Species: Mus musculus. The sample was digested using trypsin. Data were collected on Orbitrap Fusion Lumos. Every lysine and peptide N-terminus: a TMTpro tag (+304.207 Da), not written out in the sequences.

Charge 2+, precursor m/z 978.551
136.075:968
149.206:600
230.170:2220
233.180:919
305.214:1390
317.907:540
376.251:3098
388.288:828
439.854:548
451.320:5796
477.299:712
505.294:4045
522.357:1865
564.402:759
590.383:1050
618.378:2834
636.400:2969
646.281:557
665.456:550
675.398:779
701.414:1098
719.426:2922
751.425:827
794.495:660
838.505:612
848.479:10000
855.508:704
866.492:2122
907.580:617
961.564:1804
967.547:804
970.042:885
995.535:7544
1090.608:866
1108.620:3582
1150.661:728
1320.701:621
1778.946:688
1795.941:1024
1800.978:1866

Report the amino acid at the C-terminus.
Lysine [K].

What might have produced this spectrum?
AELTFELPDNAK
Match confidence: 0.99

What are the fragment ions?
451.320,y1
522.357,y2
636.400,y3
751.425,y4
848.479,y5
961.564,y6
1090.608,y7
376.251,b1
505.294,b2
618.378,b3
719.426,b4
866.492,b5
995.535,b6
1108.620,b7
1320.701,b9
701.414,b4-18
477.299,a2
590.383,a3
967.547,a6
970.042,precursor-17^2
305.214,intact tag

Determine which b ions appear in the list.
b1, b2, b3, b4, b5, b6, b7 and b9.

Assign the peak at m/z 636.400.
The ion y3 accounts for m/z 636.400: the last 3 residues (NAK), charge 1+.

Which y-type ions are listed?
y1, y2, y3, y4, y5, y6 and y7.